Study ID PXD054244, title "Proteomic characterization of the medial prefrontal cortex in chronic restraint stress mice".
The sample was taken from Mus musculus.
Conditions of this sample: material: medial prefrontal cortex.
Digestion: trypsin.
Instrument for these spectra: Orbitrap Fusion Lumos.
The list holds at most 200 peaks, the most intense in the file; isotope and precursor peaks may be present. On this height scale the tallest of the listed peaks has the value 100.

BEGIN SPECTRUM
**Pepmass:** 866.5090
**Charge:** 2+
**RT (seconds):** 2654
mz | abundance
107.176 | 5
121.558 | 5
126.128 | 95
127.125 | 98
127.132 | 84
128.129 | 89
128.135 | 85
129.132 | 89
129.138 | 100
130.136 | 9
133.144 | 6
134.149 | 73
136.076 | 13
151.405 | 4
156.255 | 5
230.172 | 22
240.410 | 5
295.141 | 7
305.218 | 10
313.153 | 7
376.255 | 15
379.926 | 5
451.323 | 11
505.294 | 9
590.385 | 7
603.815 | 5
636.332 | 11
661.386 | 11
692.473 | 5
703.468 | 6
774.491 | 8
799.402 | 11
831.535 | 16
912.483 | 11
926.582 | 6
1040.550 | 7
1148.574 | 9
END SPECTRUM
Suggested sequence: (tmtpro)-AEMYLQGALK(tmtpro) 99%
Formula: C66[13C]14H132N14[15N]4O21S
Mass error: +8.6 ppm
Cleavages seen: 7 of 9
Protein match: Trafficking protein particle complex subunit 10 (Trappc10, Q3TLI0)
Position in protein: 498-507
Observed mass: 1731.003 Da
Residues whose order the peaks leave open: G7-L9
Assigned peaks: 451.323 = y1 +K(tmtpro), 692.473 = y4 +GAL, 376.255 = b1 +(tmtpro)-A, 505.294 = b2 +E, 636.332 = b3 +M, 799.402 = b4 +Y, 912.483 = b5 +L, 1040.550 = b6 +Q, 136.076 = imm Y, 305.218 = whole tag, 126.128 = tag reporter, 127.125 = tag reporter, 127.132 = tag reporter, 128.129 = tag reporter, 128.135 = tag reporter, 129.132 = tag reporter, 129.138 = tag reporter, 130.136 = tag reporter, 133.144 = tag reporter, 134.149 = tag reporter